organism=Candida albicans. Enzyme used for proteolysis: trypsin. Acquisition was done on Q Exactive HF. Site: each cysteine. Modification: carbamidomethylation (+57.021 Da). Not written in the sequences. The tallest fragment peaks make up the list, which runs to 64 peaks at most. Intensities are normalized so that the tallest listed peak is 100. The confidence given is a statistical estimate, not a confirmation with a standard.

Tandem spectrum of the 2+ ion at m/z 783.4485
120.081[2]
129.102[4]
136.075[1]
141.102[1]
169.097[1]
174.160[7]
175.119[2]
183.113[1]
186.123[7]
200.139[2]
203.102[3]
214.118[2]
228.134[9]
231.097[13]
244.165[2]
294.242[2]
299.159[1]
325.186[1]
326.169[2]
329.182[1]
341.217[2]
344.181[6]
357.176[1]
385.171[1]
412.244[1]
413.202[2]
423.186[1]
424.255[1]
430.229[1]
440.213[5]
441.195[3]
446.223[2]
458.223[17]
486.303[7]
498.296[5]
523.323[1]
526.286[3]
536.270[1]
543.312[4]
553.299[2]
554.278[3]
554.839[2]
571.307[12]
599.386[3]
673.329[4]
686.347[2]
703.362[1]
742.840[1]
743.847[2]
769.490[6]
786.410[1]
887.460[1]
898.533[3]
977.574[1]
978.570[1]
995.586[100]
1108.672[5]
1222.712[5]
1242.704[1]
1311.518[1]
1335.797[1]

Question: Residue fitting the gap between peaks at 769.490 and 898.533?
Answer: Gap of 129.043 observed, consistent with residue mass 129.043 for glutamate (E).

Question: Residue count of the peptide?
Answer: 14 amino acid residues.

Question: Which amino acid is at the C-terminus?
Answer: That is arginine (R).

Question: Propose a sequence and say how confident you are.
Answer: TELNIPEGILPLTR
Chance of being right: 0.99

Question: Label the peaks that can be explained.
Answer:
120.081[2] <?>
129.102[4] <?>
136.075[1] <?>
141.102[1] <?>
169.097[1] <?>
174.160[7] <?>
175.119[2] <y1>
183.113[1] <?>
186.123[7] <?>
200.139[2] <int(LN-CO)>
203.102[3] <a2>
214.118[2] <?>
228.134[9] <int(LN)>
231.097[13] <b2>
244.165[2] <?>
294.242[2] <?>
299.159[1] <?>
325.186[1] <int(NIP)>
326.169[2] <b3-H2O>
329.182[1] <?>
341.217[2] <int(LNI)>
344.181[6] <b3>
357.176[1] <int(ELN)>
385.171[1] <?>
412.244[1] <?>
413.202[2] <?>
423.186[1] <?>
424.255[1] <?>
430.229[1] <a4>
440.213[5] <b4-H2O>
441.195[3] <b4-NH3>
446.223[2] <?>
458.223[17] <b4>
486.303[7] <y4>
498.296[5] <y9 2+>
523.323[1] <?>
526.286[3] <?>
536.270[1] <?>
543.312[4] <a5>
553.299[2] <b5-H2O>
554.278[3] <b5-NH3>
554.839[2] <y10 2+>
571.307[12] <b5>
599.386[3] <y5>
673.329[4] <?>
686.347[2] <?>
703.362[1] <?>
742.840[1] <?>
743.847[2] <?>
769.490[6] <y7>
786.410[1] <?>
887.460[1] <?>
898.533[3] <y8>
977.574[1] <y9-H2O>
978.570[1] <?>
995.586[100] <y9>
1108.672[5] <y10>
1222.712[5] <y11>
1242.704[1] <?>
1311.518[1] <?>
1335.797[1] <y12>

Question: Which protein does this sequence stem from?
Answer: Small ribosomal subunit protein eS10 (RPS10, A0A1D8PI15), residues 78 to 91.

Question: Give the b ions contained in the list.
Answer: b2, b3, b4 and b5.

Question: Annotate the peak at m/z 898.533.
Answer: The ion at m/z 898.533 is y8, corresponding to the last 8 residues (EGILPLTR), charge 1+.

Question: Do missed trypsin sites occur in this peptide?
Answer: Zero missed sites.